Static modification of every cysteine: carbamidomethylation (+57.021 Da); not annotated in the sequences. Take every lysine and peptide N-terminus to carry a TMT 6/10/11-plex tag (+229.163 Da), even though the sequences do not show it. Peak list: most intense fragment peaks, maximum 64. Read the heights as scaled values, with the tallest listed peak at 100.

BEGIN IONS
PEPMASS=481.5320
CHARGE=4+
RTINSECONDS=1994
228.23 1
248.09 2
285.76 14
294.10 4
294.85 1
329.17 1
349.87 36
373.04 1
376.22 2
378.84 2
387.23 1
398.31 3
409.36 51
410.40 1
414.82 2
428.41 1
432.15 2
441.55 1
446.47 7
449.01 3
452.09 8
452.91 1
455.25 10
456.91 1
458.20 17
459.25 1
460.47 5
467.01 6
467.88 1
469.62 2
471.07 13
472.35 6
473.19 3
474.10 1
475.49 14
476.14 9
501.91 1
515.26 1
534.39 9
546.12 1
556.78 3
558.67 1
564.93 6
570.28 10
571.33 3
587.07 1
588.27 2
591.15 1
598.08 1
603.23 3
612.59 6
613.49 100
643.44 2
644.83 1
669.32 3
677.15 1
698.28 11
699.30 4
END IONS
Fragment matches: y9^2 = 613.49, y9^3 = 409.36, b5^2 = 349.87, b4^2 = 285.76, b3 = 471.07, b5 = 698.28, b4 = 570.28, y8^2 = 564.93, b4 13C = 571.33
Peptide call: VAAVQPPEEGPSRK
Posterior probability: 0.99
Modifications: only the fixed ones
Chemical formula: C79[13C]8H145N21[15N]2O25
Share of listed intensity explained: 60%
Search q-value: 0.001
Source protein: Eukaryotic translation initiation factor 4B (Eif4b, Q8BGD9)
Order not fixed by the main ion series: V1-A3, P7-K14

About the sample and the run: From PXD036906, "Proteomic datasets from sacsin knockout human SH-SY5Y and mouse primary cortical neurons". Species of origin: Mus musculus. The peptides come from proteins digested with trypsin. The fragments were produced by CID. Expect fragment mass errors of up to 0.5 m/z.